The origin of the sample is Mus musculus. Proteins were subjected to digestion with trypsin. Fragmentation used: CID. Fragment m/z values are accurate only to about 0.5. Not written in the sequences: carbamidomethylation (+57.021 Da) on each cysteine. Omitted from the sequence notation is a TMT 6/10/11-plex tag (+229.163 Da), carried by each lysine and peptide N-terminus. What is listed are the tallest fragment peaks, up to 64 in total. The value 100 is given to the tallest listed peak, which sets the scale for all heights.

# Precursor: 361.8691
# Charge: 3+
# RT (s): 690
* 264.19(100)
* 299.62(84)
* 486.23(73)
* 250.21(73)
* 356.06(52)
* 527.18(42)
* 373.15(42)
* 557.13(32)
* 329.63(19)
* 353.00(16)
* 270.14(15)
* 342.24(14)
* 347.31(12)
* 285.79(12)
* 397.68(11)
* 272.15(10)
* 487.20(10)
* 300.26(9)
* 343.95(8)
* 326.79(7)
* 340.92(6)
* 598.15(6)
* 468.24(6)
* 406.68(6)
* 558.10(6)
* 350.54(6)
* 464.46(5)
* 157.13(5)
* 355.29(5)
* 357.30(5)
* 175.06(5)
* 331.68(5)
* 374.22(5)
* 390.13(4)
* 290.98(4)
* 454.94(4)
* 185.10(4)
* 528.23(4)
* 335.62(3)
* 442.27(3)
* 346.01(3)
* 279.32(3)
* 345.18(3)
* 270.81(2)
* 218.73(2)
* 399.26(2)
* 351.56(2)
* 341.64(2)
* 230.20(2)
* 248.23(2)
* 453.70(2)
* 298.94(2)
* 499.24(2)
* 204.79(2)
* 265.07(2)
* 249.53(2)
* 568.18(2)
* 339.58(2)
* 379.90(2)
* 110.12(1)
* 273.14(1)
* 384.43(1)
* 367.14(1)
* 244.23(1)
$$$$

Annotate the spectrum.
175.06  y1+
264.19  b2++
270.14  y5-H2O++
272.15  y2+
299.62  b3++
347.31  b4-H2O++
373.15  y3+
374.22  y3+ 13C
390.13  b1+
397.68  b5-H2O++
406.68  b5++
468.24  y4-H2O+
486.23  y4+
487.20  y4+ 13C
527.18  b2+
528.23  b2+ 13C
557.13  y5+
558.10  y5+ 13C
598.15  b3+

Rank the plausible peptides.
CHALTPR
Reliability: 99%